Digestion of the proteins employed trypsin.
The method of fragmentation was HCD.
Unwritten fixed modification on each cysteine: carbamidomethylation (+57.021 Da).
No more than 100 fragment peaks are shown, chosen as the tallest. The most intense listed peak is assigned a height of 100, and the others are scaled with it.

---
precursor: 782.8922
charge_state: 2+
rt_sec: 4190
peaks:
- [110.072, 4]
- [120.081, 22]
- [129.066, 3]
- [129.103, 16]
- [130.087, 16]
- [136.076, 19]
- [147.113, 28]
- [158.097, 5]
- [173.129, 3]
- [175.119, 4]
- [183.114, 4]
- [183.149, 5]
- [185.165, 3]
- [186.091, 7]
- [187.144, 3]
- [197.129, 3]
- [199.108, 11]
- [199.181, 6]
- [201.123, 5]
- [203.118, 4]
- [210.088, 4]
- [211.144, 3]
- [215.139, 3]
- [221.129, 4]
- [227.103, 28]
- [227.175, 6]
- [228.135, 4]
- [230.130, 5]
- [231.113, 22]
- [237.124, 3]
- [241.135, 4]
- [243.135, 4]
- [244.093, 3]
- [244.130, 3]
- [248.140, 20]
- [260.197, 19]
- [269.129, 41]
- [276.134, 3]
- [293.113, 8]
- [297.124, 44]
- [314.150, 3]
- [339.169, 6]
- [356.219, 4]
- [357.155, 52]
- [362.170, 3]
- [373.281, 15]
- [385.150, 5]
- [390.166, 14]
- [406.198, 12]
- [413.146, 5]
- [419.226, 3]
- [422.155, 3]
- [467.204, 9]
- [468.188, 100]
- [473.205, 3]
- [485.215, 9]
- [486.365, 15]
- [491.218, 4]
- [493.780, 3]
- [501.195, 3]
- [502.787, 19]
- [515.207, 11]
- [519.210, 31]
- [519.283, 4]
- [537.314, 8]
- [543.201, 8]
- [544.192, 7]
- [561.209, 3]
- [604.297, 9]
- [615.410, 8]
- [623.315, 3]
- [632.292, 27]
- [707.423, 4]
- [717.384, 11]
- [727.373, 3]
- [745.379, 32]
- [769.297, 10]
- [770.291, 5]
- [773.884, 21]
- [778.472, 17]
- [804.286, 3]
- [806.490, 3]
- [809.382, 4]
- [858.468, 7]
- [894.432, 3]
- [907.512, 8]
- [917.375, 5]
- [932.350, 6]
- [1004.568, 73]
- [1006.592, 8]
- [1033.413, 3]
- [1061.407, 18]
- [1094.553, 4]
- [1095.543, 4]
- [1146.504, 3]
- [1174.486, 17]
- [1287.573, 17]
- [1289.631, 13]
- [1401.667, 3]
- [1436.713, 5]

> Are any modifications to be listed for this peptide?
Yes, list cyclisation to pyroglutamate on the N-terminus.

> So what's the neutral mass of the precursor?
M = (m/z − 1.00728) × 2 = 1563.770 Da.

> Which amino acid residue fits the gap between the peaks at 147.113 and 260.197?
Observed difference: 113.084. Matching residue: leucine or isoleucine (L/I). Residue mass: 113.084.

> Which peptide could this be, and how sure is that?
1. (-17.03)-QFNGMPEYELLIK | 99%

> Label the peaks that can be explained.
120.081 [imm(F)] | 129.103 [y1-H2O] | 130.087 [y1-NH3] | 136.076 [imm(Y)] | 147.113 [y1] | 231.113 [a2] | 260.197 [y2] | 356.219 [internal ELL] | 373.281 [y3] | 390.166 [internal PEY] | 406.198 [internal YEL] | 413.146 [b4-NH3] | 422.155 [internal EYE] | 486.365 [y4] | 493.780 [y8-H2O 2+] | 502.787 [y8 2+] | 519.210 [internal PEYE] | 519.283 [internal YELL] | 543.201 [b5-H2O] | 544.192 [b5-NH3] | 561.209 [b5] | 615.410 [y5] | 632.292 [internal PEYEL] | 727.373 [y12 2+] | 745.379 [internal PEYELL] | 769.297 [b7-H2O] | 773.884 [precursor-H2O 2+] | 778.472 [y6] | 907.512 [y7] | 1004.568 [y8] | 1061.407 [b9-H2O] | 1174.486 [b10-H2O] | 1287.573 [b11-H2O] | 1436.713 [y12-NH3]

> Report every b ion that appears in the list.
b5.

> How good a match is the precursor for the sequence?
Computed m/z 782.8894, giving +3.5 ppm error.

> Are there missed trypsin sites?
No site was missed.